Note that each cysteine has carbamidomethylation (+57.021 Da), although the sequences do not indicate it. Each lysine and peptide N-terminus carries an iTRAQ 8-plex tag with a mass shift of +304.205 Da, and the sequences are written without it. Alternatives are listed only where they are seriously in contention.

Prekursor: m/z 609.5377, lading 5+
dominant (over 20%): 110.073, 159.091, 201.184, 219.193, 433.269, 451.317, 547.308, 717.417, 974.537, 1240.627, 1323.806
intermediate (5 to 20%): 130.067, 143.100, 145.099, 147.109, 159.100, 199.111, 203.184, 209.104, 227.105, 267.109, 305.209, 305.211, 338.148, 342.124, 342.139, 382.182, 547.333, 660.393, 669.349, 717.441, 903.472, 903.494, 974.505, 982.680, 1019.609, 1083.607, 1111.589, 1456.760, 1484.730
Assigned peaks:
ion	m/z
y1	451.317
y3	982.680
y6	1323.806
b1	433.269
b2	547.308
b3	660.393
b4	717.417
b5	903.494
b6	974.537
b7	1111.589
b8	1240.627
b9²⁺	669.349
b10	1484.730
a10	1456.760
internal-AH	209.104
internal-HE	267.109
internal-PFH	382.182
Imm-H	110.073
Imm-W	159.091
whole tag	305.211
Best hit: QNLGWAHEPFHVPEDVKK, 99%
Modifications: only the fixed ones; Elemental formula: C119[13C]21H215N36[15N]3O36; Theoretical neutral mass: 3042.6808 Da; Share of listed intensity explained: 64%; Bonds covered: 13 of 17; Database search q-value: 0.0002; Residues whose order the peaks leave open: H11-V12, P13-D15, V16-K17

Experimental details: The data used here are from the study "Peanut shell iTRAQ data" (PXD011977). Sample origin: Arachis hypogaea. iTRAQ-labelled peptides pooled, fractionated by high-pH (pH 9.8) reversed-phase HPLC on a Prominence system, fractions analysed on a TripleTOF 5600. The sample: run type: fraction series; material: shell; extract: high-pH reversed-phase peptide fraction; itraq channels: mixed treatment conditions. Peptides were generated by digestion with trypsin. For these measurements the instrument was TripleTOF 5600.